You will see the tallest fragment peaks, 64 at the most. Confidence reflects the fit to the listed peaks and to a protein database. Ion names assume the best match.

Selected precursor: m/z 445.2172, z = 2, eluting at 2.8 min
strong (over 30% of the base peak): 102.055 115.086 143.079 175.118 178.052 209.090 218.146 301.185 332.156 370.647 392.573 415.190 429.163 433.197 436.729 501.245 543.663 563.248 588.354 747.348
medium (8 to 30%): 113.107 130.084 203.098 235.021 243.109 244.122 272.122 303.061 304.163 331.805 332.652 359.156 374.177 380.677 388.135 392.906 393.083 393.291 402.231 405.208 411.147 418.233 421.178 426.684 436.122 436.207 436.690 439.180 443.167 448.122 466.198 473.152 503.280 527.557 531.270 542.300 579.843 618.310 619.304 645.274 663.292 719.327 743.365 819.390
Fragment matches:
y3 +PGK	301.185
y4 +T	402.231
y5 +E	531.270
y6 +S	618.310
y7 +E	747.348
y7²⁺	374.177
b2 +AA	143.079
b3 +E	272.122
b4 +S	359.156
y1-NH3	130.084
a2	115.086
precursor-H2O²⁺	436.207
immonium E	102.055
Candidate: AAESETPGK (near certain)
Modified residues: none; Matched intensity: 25%; Cleavages seen: 5 of 8; Protein's organism: Homo sapiens; Observed mass: 888.420 Da; Residues the ladder does not order: P7-K9

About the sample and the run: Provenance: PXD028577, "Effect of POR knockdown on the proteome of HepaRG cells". Sampled organism(s): Homo sapiens. Sample details: strain: HepaRG; material: differentiated HepaRG cells. Proteins were proteolysed with trypsin. Analysis was carried out on 6550 iFunnel Q-TOF LC/MS.